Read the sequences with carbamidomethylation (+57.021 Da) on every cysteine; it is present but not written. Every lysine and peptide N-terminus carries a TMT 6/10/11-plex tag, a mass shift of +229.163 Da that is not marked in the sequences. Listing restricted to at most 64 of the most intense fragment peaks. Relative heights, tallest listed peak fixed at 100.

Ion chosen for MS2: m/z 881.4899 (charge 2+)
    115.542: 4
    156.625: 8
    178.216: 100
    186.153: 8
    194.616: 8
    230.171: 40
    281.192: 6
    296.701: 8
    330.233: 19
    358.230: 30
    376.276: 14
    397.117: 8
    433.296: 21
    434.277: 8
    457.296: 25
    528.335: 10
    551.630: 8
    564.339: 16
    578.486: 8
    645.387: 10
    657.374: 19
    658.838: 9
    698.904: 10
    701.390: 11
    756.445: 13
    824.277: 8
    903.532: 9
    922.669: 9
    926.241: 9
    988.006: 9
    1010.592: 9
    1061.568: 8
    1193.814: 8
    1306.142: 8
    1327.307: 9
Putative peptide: QVAEVFTGHMGK
How sure: 99%
Could also be: -
Calculated mass: 1760.9649 Da | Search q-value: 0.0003 | Organism: Mus musculus
Peaks accounted for: cleaved tag = 230.171, a1 = 330.233, b1 = 358.230, y1 = 376.276, y2 = 433.296, b2 = 457.296, b3 = 528.335, y3 = 564.339, b4 = 657.374, y4 = 701.390, b5 = 756.445, b6 = 903.532, b8 = 1061.568

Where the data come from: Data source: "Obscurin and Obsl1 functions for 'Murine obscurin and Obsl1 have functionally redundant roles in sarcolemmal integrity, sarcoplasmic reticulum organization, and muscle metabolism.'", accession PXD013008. Material from Mus musculus was analysed. Proteins were cut into peptides with trypsin. Acquisition details: instrument LTQ Orbitrap Elite, fragmentation HCD.